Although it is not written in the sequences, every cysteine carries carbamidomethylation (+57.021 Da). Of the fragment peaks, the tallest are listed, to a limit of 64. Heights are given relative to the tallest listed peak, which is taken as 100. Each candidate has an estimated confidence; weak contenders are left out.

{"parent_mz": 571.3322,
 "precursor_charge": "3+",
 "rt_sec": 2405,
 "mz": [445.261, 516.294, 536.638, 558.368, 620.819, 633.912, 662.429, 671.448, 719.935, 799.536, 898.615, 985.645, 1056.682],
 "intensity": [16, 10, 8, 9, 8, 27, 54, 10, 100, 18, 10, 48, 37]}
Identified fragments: 558.368 -> y5, 671.448 -> y6 +L, 799.536 -> y7 +K, 898.615 -> y8 +V, 985.645 -> y9 +S, 1056.682 -> y10 +A, 633.912 -> y12++ +PL, 662.429 -> y13++ +G, 719.935 -> y14++ +D
Rank 1: SWDGPLASVKLIIQGK, 0.99
Modifications: none
Elemental formula: C79H130N20O22
Precursor mass error: +4.6 ppm
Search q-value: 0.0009

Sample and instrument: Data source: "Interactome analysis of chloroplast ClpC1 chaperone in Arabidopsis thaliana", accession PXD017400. This sample is of Arabidopsis thaliana origin. The sample: material: rosette leaf, StrepTactin affinity eluate. Cleavage enzyme: trypsin. Run on Q Exactive.